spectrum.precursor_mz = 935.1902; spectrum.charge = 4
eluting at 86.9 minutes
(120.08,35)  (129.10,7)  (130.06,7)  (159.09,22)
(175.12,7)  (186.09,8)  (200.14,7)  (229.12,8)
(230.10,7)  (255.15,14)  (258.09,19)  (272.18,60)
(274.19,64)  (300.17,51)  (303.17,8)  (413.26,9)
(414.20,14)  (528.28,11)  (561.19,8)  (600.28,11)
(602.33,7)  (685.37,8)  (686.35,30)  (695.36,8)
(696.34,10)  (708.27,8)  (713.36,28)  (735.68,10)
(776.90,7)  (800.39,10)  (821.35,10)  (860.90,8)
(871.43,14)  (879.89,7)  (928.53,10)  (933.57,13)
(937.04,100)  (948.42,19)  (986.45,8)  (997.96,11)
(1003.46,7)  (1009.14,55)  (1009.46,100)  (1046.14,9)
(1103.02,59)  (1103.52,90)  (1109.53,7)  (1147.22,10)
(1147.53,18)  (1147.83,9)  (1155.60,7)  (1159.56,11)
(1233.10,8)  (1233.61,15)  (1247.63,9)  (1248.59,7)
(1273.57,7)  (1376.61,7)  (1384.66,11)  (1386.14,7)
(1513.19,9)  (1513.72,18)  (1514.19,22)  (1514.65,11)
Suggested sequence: WLLDGQPC(cam)SSEFLPIVHC(cam)YSFSKDANPAEDVR (very strong)
Modified residues: carbamidomethylation on C8 and carbamidomethylation on C18
Formula: C166H245N43O52S2
Matched intensity: 62%
Protein match: tRNA (guanine(37)-N(1))-methyltransferase (TRMT5, Q32P41)
Location: 401-432
Neutral mass: 3736.732 Da
Order taken from the database: W1-L2, G5-Q6, P7-C8, S9-E11, P14-I15, C18-K23, P27-D30
Annotated peaks: {"120.08": "imm F", "159.09": "imm W", "175.12": "y1", "186.09": "internal GQ", "229.12": "internal LD", "230.10": "internal PC(cam)-CO", "258.09": "internal PC(cam)", "272.18": "a2", "274.19": "y2", "300.17": "b2", "413.26": "b3", "414.20": "internal LDGQ", "528.28": "b4", "561.19": "internal PC(cam)SSE", "685.37": "a6", "686.35": "y6", "695.36": "b6-H2O", "696.34": "b6-NH3", "708.27": "internal PC(cam)SSEF", "713.36": "b6", "735.68": "y19+++", "800.39": "y7", "871.43": "y8", "879.89": "y15++", "948.42": "y16++", "986.45": "y9", "997.96": "y17++", "1009.14": "y26+++", "1103.02": "y19++", "1103.52": "y19++ M+1", "1159.56": "y20++", "1233.10": "y21++", "1233.61": "y21++ M+1", "1384.66": "y24++", "1513.19": "y26++"}

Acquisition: Sample from Homo sapiens. Sample conditions: extract: whole proteome; method: triplex SILAC (light/medium/heavy), basic reversed-phase fractionation, Q Exactive; silac mix: light DMSO, medium lenalidomide 1 uM, heavy lenalidomide 10 uM; fraction: 01. Proteins were proteolysed with trypsin. Ions fragmented via HCD.